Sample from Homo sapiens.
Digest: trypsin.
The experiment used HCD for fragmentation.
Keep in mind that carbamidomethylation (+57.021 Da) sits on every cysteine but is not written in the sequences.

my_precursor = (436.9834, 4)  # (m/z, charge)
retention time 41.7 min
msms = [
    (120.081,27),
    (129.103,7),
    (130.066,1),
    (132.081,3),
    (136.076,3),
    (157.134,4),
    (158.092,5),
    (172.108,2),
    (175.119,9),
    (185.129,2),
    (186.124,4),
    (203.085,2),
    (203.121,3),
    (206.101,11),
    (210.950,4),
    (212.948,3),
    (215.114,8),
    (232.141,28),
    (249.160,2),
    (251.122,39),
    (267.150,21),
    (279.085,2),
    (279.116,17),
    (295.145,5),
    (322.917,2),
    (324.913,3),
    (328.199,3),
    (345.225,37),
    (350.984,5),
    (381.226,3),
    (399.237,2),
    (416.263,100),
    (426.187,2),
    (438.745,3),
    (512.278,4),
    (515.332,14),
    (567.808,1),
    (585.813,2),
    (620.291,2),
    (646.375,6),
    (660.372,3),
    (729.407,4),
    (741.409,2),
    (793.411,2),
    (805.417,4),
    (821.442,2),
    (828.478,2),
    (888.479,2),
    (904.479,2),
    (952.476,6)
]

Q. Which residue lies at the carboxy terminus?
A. Arginine [R].

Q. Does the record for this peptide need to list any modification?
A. Yes. On the peptide: oxidation on M9.

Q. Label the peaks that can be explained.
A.
ion	m/z
y1 +R	175.119
y2 +G	232.141
y3 +L	345.225
y4 +A	416.263
y5 +V	515.332
y6 +M	646.375
y7 +M[+15.9949]	793.411
y10(2+) +NKV	567.808
y12(2+) +GK	660.372
b2 +MF	279.116
b3 +F	426.187
y1-17	158.092
y2-17	215.114
y3-17	328.199
y4-17	399.237
y7-64	729.407
y8-64	828.478
a2	251.122
int(AL-28)	157.134
int(AL)	185.129
int(GK)	186.124
int(FF-28)	267.150
int(M[+15.9949]M)	279.085
int(FF)	295.145
imm. F	120.081

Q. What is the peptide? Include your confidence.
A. MFFGKNKVM[+15.9949]MVALGR
Confidence in the match: 95%

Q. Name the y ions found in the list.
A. y1, y2, y3, y4, y5, y6, y7, y10 and y12.